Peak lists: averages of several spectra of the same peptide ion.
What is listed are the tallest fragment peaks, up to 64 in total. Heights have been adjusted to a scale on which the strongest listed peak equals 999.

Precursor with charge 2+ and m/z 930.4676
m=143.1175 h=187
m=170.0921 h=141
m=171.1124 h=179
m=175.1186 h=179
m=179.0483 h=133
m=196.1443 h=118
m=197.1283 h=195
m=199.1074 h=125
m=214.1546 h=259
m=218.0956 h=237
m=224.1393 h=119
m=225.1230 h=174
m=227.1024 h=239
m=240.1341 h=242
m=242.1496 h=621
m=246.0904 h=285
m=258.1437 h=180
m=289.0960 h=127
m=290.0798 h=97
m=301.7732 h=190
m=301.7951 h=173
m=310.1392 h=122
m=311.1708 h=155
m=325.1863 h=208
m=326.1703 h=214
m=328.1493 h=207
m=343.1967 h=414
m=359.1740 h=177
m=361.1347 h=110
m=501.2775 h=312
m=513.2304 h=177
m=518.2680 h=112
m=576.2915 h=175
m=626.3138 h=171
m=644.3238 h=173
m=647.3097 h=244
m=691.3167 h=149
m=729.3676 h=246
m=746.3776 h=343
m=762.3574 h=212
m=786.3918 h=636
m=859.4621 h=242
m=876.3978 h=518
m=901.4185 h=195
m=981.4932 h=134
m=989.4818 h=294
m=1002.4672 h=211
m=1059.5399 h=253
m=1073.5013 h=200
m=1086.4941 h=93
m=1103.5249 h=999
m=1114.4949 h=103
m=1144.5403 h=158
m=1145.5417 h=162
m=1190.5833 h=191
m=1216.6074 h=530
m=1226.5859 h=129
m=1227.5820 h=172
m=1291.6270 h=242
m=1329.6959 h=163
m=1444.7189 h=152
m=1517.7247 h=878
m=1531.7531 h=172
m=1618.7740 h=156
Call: GLSASDLINLNADRLQC[+57.0215]
Confidence: high, 99%
PTMs: carbamidomethylation on C17
Formula: C76H130N24O28S
Calculated mass: 1858.9207 Da
Intensity explained: 36%
Backbone bonds with an ion: 13 of 16
Stretches of unproven order: G1-L2, R14-Q16
Fragment assignments: 143.1175 = a2, 171.1124 = b2, 179.0483 = y1, 240.1341 = b3-H2O, 258.1437 = b3, 289.0960 = y2-H2O, 290.0798 = y2-NH3, 311.1708 = b4-H2O, 361.1347 = int(SASD), 513.2304 = b6-H2O, 576.2915 = y4, 626.3138 = b7-H2O, 644.3238 = b7, 691.3167 = y5, 762.3574 = y6, 876.3978 = y7, 989.4818 = y8, 1086.4941 = y9-NH3, 1103.5249 = y9, 1216.6074 = y10, 1329.6959 = y11, 1444.7189 = y12, 1531.7531 = y13

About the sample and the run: Sampled organism(s): Escherichia coli. For these spectra the fragmentation method was HCD.